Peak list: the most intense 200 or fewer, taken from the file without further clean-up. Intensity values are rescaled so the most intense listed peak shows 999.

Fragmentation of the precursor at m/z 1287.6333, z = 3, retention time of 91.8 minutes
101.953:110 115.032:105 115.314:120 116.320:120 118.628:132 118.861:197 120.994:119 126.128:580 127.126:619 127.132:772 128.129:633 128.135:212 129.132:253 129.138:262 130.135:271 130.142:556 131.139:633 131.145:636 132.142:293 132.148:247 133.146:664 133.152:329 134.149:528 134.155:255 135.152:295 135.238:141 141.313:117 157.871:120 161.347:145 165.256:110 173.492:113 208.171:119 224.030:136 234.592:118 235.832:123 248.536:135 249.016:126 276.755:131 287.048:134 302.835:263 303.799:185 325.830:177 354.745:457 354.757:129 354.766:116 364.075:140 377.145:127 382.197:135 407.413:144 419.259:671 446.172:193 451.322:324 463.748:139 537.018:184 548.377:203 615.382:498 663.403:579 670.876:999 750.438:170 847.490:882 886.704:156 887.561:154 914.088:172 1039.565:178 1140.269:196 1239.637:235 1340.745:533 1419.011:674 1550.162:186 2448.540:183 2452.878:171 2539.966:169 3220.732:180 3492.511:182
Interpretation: [+304.2071]-NPVNYFAEVEQM[+15.9949]AFDPSNM[+15.9949]PPGIEPSPDK[+304.2071]
Probability correct: 0.90
Modifications: a TMTpro tag on the N-terminus, oxidation on M12, oxidation on M19 and a TMTpro tag on K29; Elemental formula: C159[13C]14H260N36[15N]4O55S2; Calculated monoisotopic mass: 3859.8570 Da; Precursor error: +5.4 ppm; Cleavages seen: 9 of 28; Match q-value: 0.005; Source protein: Catalase (Cat, P24270); Location: 321-349; Species: Mus musculus; Residues the ladder does not order: P2-V3, N4-F6, A7-E8, V9-M19, P20-E24, P27-D28
Peak labels: y1 at 451.32, y3 at 663.40, y4 at 750.44, y5 at 847.49, y10 at 1340.75, y10++ at 670.88, b1 at 419.26, b3 at 615.38, b6 at 1039.57, b8 at 1239.64, PSNM[+15.9949] internal at 446.17, reporter at 126.13, reporter at 127.13, reporter at 127.13, reporter at 128.13, reporter at 128.14, reporter at 129.13, reporter at 129.14, reporter at 130.14, reporter at 130.14, reporter at 131.14, reporter at 131.15, reporter at 132.14, reporter at 132.15, reporter at 133.15, reporter at 133.15, reporter at 134.15, reporter at 134.16, reporter at 135.15

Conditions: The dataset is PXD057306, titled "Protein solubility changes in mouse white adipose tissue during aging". The origin of the sample is Mus musculus. Experimental condition: run type: fraction series; material: white adipose tissue; fraction: basic pH reverse phase fraction 34. The protease here was trypsin. The mass spectrometer used was Q Exactive HF, with HCD as the fragmentation method.